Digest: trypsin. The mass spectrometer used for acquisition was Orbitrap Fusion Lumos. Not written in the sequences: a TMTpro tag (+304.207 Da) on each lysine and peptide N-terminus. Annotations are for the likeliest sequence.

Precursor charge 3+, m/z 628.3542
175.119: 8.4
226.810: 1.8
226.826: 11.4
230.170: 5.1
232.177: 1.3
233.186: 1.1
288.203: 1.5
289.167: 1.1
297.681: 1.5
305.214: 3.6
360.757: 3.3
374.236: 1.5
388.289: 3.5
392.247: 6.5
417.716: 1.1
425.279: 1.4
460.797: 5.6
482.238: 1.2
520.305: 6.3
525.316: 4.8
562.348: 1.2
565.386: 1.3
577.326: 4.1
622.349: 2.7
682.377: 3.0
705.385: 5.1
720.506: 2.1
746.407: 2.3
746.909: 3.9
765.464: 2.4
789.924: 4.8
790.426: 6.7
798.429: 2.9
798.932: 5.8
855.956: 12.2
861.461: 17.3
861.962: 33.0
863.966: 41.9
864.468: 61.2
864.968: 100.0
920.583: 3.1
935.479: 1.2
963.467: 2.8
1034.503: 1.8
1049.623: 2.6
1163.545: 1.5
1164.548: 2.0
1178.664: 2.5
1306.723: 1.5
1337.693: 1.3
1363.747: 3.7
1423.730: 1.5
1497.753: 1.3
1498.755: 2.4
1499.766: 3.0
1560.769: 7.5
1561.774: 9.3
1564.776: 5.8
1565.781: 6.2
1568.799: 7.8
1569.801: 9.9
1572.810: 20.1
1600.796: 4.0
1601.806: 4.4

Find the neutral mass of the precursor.
1882.041 Da; that is (m/z − 1.00728) times 3.

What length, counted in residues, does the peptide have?
A total of 11 residues.

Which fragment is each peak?
| m/z | ion |
|---|---|
| 175.119 | y1 |
| 288.203 | y2 |
| 305.214 | cleaved tag |
| 360.757 | y3^2+ |
| 392.247 | b1 |
| 425.279 | y4^2+ |
| 460.797 | y5^2+ |
| 520.305 | b2 |
| 525.316 | y6^2+ |
| 577.326 | b3 |
| 622.349 | precursor-H2O^3+ |
| 682.377 | y9^2+ |
| 705.385 | b4 |
| 720.506 | y3 |
| 746.407 | y10^2+ |
| 746.909 | y10^2+ isotope |
| 789.924 | b9-NH3^2+ |
| 790.426 | b9-NH3^2+ isotope |
| 798.429 | b9^2+ |
| 920.583 | y5 |
| 935.479 | a6 |
| 963.467 | b6 |
| 1034.503 | b7 |
| 1049.623 | y6 |
| 1163.545 | b8 |
| 1164.548 | b8 isotope |
| 1178.664 | y7 |
| 1306.723 | y8 |
| 1363.747 | y9 |

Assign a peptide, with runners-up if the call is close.
* SQGQEEAEKLR - 0.99

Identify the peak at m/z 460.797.
It is y5^2+ at m/z 460.797: the last 5 residues (AEKLR), charge 2+.

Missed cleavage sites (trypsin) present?
1 left uncut: after K9.

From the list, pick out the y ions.
y1, y2, y3, y4, y5, y6, y7, y8, y9 and y10.